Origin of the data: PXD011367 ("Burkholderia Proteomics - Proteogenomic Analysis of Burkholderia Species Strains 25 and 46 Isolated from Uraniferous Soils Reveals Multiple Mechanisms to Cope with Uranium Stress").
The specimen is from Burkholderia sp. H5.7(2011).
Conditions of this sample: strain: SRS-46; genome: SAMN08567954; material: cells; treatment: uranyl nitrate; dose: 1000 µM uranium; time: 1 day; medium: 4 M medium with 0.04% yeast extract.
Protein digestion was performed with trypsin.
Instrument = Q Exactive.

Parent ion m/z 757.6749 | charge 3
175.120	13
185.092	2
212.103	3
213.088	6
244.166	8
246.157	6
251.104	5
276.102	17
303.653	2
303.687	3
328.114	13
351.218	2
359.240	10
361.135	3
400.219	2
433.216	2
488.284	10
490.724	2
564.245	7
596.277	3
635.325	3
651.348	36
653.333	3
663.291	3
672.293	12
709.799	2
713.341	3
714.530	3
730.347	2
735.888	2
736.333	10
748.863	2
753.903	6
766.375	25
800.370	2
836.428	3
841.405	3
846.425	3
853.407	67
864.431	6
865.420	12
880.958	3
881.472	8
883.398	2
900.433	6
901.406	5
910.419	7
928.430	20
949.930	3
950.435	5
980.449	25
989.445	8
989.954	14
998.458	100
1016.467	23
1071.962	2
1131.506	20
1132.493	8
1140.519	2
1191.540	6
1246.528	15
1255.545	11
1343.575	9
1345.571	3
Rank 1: GAM(+15.99)PPRGGTSPDDYSDYEIAR (almost certain)
Modified residues: oxidation on M3; Molecular formula: C95H143N27O36S; Precursor mass error: +5.2 ppm; Intensity explained: 78%; Bond coverage: 15 of 20; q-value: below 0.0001; Observed mass: 2270.003 Da; Order not shown by the fragments: G1-M3, R6-T9
Ion assignments:
| m/z | ion |
|---|---|
| 175.12 | y1 |
| 246.16 | y2 |
| 359.24 | y3 |
| 488.28 | y4 |
| 651.35 | y5 |
| 766.38 | y6 |
| 853.41 | y7 |
| 1016.47 | y8 |
| 1131.51 | y9 |
| 1246.53 | y10 |
| 1343.58 | y11 |
| 672.29 | y11²⁺ |
| 901.41 | y16²⁺ |
| 949.93 | y17²⁺ |
| 998.46 | y18²⁺ |
| 276.10 | b3 |
| 841.41 | b9 |
| 928.43 | b10 |
| 1140.52 | b12 |
| 1255.55 | b13 |
| 709.80 | b14²⁺ |
| 663.29 | y11-H2O²⁺ |
| 989.45 | y18-H2O²⁺ |
| 989.95 | y18-NH3²⁺ |
| 212.10 | b3-CH4SO |
| 864.43 | b10-CH4SO |
| 910.42 | b10-H2O |
| 1191.54 | b13-CH4SO |
| 900.43 | a10 |
| 185.09 | int. SP |
| 213.09 | int. PD |
| 251.10 | int. YS |
| 328.11 | int. PDD |
| 950.44 | y17²⁺ M+1 |